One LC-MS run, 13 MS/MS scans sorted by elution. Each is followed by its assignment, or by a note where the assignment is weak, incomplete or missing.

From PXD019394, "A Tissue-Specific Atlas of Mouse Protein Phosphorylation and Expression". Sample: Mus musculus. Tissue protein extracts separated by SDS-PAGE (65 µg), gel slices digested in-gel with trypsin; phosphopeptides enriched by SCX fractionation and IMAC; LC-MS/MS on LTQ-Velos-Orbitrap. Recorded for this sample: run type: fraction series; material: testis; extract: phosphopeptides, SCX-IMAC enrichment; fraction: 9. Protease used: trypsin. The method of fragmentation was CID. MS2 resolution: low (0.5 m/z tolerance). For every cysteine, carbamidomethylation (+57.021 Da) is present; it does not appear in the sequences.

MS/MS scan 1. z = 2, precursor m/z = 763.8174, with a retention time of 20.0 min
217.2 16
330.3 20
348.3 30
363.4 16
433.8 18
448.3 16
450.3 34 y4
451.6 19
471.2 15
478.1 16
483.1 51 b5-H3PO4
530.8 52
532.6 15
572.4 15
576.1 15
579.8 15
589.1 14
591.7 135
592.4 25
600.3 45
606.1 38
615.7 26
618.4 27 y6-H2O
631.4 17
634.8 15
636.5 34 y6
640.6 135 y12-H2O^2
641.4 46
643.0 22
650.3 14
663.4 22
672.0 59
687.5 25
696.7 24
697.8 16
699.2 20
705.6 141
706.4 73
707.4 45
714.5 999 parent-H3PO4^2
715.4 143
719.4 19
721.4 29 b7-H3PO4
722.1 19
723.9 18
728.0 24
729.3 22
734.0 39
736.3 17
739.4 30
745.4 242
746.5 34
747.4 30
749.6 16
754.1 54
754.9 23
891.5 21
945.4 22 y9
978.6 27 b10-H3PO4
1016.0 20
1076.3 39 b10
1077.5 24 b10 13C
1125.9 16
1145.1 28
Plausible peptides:
1. IDQGS(ph)HTAGESSTR picked at isotope +1: 90%
2. IDQGSHT(ph)AGESSTR picked at isotope +1: 10%
Source protein: Tyrosyl-DNA phosphodiesterase 1 (Tdp1, Q8BJ37) | Species: Mus musculus | Observed mass: 1525.620 Da (M+1 peak)

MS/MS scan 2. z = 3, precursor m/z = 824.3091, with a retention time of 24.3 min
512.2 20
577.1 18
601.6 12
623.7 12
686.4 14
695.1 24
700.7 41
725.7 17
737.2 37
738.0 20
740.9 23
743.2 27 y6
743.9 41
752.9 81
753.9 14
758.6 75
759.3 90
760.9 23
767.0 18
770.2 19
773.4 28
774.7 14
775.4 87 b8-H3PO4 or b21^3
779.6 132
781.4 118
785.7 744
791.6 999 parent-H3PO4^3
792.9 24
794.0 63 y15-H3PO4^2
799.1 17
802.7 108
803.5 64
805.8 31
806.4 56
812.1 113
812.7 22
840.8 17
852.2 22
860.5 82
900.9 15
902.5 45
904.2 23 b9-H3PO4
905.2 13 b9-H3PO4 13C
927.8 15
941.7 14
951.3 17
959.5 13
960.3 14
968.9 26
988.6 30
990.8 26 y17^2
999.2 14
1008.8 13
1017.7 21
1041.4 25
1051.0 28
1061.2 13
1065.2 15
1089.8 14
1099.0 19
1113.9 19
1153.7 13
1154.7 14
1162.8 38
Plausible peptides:
1. GSETDT(ph)DSEVHESASDKDSVS(ph)K picked at isotope +1: 5%
2. GSETDT(ph)DSEVHESASDKDS(ph)VSK picked at isotope +1: 5%
3. GSETDTDSEVHES(ph)ASDKDSVS(ph)K picked at isotope +1: 5%
4. GSETDT(ph)DS(ph)EVHESASDKDSVSK picked at isotope +1: 5%
Observed mass: 2469.905 Da (M+1 peak)

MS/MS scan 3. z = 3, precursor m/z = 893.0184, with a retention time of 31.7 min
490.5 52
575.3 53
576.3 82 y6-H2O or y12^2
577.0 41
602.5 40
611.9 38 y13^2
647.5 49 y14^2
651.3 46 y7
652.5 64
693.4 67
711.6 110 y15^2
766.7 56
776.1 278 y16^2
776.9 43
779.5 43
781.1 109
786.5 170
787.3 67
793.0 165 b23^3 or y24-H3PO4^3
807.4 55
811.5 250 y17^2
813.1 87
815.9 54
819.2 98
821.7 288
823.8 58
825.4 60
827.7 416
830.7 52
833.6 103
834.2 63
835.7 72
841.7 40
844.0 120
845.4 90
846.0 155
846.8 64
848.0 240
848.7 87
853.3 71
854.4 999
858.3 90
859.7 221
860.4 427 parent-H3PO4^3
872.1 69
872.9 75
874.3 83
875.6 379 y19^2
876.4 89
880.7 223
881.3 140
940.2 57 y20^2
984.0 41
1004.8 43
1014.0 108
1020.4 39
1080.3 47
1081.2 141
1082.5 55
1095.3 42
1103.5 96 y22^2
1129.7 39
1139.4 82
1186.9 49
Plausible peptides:
1. TTTS(ph)S(ph)CEGAAEQAAGDRGDGGHVGPK picked at isotope +1: 30%
2. T(ph)TTSS(ph)CEGAAEQAAGDRGDGGHVGPK picked at isotope +1: 20%
3. TT(ph)TSS(ph)CEGAAEQAAGDRGDGGHVGPK picked at isotope +1: 10%
4. T(ph)TTS(ph)SCEGAAEQAAGDRGDGGHVGPK picked at isotope +1: 10%
Observed mass: 2676.033 Da (M+1 peak)

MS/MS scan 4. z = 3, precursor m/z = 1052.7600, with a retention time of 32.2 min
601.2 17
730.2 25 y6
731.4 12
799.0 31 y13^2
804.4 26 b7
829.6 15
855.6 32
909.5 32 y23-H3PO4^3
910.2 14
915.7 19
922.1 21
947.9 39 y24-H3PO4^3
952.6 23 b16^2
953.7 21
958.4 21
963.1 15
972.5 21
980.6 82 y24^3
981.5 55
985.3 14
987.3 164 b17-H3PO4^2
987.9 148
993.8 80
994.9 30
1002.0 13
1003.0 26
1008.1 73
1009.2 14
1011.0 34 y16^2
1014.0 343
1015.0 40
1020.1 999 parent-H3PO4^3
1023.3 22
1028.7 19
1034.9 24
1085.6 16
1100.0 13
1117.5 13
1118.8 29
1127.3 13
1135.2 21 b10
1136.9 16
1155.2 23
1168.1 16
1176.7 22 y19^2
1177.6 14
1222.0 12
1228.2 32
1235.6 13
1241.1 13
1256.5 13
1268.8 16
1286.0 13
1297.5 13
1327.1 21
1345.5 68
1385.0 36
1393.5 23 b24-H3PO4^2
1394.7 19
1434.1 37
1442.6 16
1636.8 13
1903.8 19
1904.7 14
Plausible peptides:
1. TDDSQEKTDDS(ph)QETQDS(ph)QKVELSEPR picked at isotope +1: 40%
2. TDDSQEKT(ph)DDSQETQDS(ph)QKVELSEPR picked at isotope +1: 20%
3. TDDSQEKTDDS(ph)QET(ph)QDSQKVELSEPR picked at isotope +1: 10%
4. TDDS(ph)QEKTDDSQETQDS(ph)QKVELSEPR picked at isotope +1: 5%
Observed mass: 3155.258 Da (M+1 peak)

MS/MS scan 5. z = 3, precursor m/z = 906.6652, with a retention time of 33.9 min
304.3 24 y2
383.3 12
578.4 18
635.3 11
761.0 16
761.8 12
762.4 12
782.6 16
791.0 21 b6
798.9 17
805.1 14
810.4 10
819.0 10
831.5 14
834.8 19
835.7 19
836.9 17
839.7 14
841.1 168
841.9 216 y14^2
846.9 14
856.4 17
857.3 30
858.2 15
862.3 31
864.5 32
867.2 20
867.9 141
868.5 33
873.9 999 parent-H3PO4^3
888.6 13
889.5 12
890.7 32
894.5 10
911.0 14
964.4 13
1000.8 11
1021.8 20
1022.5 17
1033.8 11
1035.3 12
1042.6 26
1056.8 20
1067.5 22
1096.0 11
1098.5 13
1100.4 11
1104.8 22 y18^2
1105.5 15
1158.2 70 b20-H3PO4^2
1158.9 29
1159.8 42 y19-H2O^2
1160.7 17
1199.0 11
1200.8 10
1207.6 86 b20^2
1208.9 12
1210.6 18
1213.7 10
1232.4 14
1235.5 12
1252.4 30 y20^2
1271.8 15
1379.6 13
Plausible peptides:
1. RGS(ph)QS(ph)DEDSCSLHSQTFSEDER picked at isotope +1: 50%
2. RGSQS(ph)DEDSCS(ph)LHSQTFSEDER picked at isotope +1: 25%
3. RGSQS(ph)DEDS(ph)CSLHSQTFSEDER picked at isotope +1: 10%
4. RGSQSDEDS(ph)CS(ph)LHSQTFSEDER picked at isotope +1: 5%
Observed mass: 2716.974 Da (M+1 peak)

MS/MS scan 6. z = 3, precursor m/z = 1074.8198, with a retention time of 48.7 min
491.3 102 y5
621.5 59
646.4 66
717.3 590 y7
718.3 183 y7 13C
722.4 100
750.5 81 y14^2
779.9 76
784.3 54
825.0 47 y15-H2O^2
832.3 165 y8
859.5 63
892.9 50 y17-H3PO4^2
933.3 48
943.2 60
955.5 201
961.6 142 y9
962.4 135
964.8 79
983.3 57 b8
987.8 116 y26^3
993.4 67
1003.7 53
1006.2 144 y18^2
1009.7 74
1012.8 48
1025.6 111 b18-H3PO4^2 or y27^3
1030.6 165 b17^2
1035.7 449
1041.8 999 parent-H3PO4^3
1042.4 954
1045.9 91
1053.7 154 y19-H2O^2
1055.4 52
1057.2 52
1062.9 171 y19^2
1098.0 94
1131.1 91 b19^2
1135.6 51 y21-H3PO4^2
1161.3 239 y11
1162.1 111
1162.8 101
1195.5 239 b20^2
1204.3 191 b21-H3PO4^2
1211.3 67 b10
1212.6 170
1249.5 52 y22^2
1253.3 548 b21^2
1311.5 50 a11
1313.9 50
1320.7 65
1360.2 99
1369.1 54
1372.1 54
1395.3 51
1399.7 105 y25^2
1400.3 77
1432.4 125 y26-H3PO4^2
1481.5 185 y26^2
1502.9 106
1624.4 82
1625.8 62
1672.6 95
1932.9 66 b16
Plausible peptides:
1. FLYGDEEEDIKSES(ph)PLKSLEDPESAGTR picked at isotope +1: 80%
2. FLYGDEEEDIKS(ph)ESPLKSLEDPESAGTR picked at isotope +1: 20%
Source protein: Zinc finger protein 318 (Znf318, Q99PP2) | Species: Mus musculus | Observed mass: 3221.438 Da (M+1 peak)

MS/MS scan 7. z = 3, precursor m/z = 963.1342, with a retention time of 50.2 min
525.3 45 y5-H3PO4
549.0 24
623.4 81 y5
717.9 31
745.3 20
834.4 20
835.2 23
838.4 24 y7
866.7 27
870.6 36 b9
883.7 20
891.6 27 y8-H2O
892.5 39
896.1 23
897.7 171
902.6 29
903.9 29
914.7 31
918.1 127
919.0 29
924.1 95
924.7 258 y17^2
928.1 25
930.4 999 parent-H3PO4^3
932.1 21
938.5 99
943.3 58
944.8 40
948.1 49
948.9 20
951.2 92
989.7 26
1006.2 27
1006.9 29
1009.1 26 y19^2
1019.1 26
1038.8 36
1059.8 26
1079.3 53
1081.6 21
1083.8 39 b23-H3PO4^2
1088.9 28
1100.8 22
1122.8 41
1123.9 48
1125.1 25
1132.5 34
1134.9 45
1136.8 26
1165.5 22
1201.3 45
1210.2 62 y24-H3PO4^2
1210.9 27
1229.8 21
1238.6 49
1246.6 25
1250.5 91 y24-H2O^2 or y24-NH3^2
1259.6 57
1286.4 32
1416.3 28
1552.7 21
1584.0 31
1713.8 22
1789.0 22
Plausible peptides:
1. AKGLNLDGTPALSTLGGFS(ph)PASKPSS(ph)PR picked at isotope +1: 65%
2. AKGLNLDGTPALSTLGGFS(ph)PASKPS(ph)SPR picked at isotope +1: 10%
Observed mass: 2886.381 Da (M+1 peak)

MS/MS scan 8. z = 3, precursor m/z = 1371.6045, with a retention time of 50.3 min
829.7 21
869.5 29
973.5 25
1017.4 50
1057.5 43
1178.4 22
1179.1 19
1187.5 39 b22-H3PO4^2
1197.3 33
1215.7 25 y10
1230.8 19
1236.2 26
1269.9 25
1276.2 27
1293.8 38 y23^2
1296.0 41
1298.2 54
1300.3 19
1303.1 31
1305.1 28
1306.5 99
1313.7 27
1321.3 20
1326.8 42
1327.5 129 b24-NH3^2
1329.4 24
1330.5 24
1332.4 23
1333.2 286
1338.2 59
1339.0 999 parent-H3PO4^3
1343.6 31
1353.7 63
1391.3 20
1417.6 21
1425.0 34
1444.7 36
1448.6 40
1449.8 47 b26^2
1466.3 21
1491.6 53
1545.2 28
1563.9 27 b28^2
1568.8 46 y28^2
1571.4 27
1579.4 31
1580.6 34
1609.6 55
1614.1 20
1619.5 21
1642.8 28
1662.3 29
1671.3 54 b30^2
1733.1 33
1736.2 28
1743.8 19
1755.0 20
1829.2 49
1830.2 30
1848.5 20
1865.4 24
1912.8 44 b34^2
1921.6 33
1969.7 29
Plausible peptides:
1. FQDDRVTN(deam)GVHQEPNTGS(ph)SPGS(ph)PTLDIDQSIEQLNR: 50%
2. FQDDRVTNGVHQEPNTGSS(ph)PGS(ph)PTLDIDQSIEQLNR picked at isotope +1: 10%
3. FQDDRVTNGVHQEPN(deam)TGS(ph)SPGS(ph)PTLDIDQSIEQLNR: 5%
Observed mass: 4111.792 Da

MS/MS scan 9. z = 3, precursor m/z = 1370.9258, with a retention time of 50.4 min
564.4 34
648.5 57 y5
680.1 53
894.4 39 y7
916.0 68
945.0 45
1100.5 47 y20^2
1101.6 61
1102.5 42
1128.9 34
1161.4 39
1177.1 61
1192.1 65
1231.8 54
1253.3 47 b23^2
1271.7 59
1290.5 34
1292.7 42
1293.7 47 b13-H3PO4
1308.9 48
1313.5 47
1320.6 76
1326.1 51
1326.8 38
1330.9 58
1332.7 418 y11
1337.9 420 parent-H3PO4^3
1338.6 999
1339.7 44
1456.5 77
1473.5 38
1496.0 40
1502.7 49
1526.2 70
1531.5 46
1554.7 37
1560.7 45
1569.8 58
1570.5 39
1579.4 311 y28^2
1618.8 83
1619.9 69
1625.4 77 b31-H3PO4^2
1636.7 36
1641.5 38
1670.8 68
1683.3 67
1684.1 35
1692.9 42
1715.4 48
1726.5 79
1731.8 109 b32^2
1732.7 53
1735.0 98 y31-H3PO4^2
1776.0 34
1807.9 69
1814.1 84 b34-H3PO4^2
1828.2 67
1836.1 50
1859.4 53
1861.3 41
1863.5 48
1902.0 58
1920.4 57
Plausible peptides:
1. AQSASVES(ph)IPEVLEECTSPADHSDSASVHDMDYVNPR picked at isotope +1: 35%
2. AQSAS(ph)VESIPEVLEECTSPADHSDSASVHDMDYVNPR picked at isotope +1: 15%
3. AQSASVESIPEVLEECTS(ph)PADHSDSASVHDMDYVNPR picked at isotope +1: 15%
4. AQSASVESIPEVLEECT(ph)SPADHSDSASVHDMDYVNPR picked at isotope +1: 10%
Observed mass: 4109.756 Da (M+1 peak)

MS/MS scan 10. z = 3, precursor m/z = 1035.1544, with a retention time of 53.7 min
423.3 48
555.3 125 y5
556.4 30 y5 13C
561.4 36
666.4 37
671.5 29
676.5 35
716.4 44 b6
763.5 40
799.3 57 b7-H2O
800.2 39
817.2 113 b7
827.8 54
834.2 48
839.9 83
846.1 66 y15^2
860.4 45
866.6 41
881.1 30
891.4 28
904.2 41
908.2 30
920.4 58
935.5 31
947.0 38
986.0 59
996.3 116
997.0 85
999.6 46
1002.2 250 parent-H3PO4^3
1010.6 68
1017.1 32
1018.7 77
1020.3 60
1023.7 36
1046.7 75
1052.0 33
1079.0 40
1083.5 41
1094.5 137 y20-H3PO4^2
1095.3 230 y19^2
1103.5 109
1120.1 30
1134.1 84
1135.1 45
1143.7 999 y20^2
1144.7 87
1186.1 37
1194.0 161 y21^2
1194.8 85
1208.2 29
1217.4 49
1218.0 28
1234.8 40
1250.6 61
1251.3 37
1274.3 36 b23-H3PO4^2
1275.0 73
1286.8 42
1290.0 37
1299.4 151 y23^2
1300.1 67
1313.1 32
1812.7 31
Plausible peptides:
1. SCEEPLTPPPHS(ph)PTSMLQLIHDPVSPR picked at isotope +1: 90%
Source protein: Lysine-specific demethylase 2A (Kdm2a, P59997) | Species: Mus musculus | Observed mass: 3102.441 Da (M+1 peak)

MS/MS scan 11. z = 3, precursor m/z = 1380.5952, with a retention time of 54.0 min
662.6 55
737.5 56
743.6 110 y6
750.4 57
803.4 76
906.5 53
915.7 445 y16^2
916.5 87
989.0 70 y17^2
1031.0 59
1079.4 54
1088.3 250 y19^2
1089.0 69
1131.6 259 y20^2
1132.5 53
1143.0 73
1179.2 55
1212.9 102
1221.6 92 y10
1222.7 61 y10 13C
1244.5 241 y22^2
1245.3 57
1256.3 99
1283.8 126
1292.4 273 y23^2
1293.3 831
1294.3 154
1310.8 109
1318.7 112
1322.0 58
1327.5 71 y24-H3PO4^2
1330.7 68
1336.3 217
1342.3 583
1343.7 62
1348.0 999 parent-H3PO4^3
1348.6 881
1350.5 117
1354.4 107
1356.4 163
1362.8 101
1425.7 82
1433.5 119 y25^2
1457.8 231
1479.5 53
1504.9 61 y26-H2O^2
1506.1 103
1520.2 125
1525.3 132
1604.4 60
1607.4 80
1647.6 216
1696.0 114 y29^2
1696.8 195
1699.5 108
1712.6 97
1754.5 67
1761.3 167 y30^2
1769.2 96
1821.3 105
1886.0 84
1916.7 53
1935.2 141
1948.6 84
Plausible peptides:
1. IFDEIMGCFCDS(ph)PPQSPTFPESGHTSLYDEDKVPR picked at isotope +1: 55%
2. IFDEIMGCFCDS(ph)PPQ(deam)SPTFPESGHTSLYDEDKVPR: 35%
Source protein: Acetyl-CoA carboxylase 1 (Acaca, Q5SWU9) | Species: Mus musculus | Observed mass: 4138.764 Da (M+1 peak)

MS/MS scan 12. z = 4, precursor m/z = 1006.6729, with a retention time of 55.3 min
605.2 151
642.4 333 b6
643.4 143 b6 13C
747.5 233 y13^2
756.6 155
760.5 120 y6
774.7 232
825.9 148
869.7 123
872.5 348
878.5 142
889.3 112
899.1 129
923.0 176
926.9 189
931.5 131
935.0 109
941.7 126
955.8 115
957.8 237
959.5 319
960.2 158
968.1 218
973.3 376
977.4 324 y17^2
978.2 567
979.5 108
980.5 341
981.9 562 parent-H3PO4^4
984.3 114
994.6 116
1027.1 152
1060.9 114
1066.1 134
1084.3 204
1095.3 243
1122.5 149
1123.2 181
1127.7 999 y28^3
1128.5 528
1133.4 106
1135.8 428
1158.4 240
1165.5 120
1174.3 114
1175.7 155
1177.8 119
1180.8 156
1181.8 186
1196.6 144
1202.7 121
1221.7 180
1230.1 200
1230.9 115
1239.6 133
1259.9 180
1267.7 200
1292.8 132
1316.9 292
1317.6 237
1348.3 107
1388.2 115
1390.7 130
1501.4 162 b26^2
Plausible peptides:
1. ADTLKLPPT(ph)FFCGVCS(ph)DTDEDNGNGEDFQSELRK picked at isotope +1: 40%
2. ADTLKLPPTFFCGVCS(ph)DT(ph)DEDNGNGEDFQSELRK picked at isotope +1: 25%
3. ADT(ph)LKLPPT(ph)FFCGVCSDTDEDNGNGEDFQSELRK picked at isotope +1: 5%
4. ADT(ph)LKLPPTFFCGVCS(ph)DTDEDNGNGEDFQSELRK picked at isotope +1: 5%
Observed mass: 4022.662 Da (M+1 peak)

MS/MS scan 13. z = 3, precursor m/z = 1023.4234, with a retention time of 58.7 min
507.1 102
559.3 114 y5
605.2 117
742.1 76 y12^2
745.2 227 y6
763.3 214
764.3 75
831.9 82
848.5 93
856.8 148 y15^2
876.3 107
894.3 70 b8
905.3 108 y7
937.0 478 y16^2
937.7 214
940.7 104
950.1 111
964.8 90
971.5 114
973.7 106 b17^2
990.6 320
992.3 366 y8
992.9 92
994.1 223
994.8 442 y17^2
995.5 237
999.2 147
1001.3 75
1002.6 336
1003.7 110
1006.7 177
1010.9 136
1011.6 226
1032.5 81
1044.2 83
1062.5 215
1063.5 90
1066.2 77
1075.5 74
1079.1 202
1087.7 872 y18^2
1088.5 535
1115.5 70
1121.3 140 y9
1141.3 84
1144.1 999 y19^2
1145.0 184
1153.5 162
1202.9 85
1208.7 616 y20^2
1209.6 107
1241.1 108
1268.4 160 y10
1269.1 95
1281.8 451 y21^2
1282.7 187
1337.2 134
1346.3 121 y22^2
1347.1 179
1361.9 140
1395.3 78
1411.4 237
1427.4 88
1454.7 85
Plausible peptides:
1. GTGCEFELWDCGGDSKFESCWPALMK picked at isotope +1: 99%
Source protein: Intraflagellar transport protein 22 homolog (Ift22, Q9DAI2) | Species: Mus musculus | Observed mass: 3067.248 Da (M+1 peak)